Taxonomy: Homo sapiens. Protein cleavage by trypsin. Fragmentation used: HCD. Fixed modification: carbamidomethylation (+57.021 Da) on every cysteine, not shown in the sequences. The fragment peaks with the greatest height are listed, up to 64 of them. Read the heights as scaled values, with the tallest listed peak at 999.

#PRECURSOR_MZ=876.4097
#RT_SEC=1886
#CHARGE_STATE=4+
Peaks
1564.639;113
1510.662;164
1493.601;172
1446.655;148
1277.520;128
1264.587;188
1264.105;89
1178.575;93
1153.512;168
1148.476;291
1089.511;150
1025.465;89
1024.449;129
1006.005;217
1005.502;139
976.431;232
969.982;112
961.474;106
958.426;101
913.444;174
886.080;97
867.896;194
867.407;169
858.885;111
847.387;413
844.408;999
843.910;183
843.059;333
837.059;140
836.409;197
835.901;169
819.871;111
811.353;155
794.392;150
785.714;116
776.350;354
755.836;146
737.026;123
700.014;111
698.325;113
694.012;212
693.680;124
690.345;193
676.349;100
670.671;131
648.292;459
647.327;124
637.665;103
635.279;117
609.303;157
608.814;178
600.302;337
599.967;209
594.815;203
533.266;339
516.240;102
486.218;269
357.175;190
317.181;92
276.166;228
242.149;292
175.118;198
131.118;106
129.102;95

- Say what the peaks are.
  y1 = 175.12; y2 = 276.17; y4 = 533.27; y5 = 648.29; y6 = 776.35; y7 = 847.39; y8 = 976.43; y10 = 1148.48; y11 = 1277.52; y13 = 1493.60; y14 = 1564.64; b10++ = 608.81; b11++ = 690.35; b13++ = 794.39; b15++ = 913.44; b15+++ = 609.30; b16++ = 969.98; b17++ = 1005.50; b17+++ = 670.67; b20+++ = 785.71; b22+++ = 843.06; b23+++ = 886.08; y4-NH3 = 516.24; b10-NH3++ = 600.30; b14-H2O++ = 835.90; b14-NH3++ = 836.41; b16-NH3++ = 961.47; b17++ isotope = 1006.01

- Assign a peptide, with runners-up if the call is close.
  YKNRPGLSYHYAHTHLASEEGDEAQDQETR
Match probability: 99%

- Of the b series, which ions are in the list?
  b10, b11, b13, b15, b16, b17, b20, b22 and b23.

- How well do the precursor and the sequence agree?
  m/z (calc) = 876.4056; error = +4.7 ppm.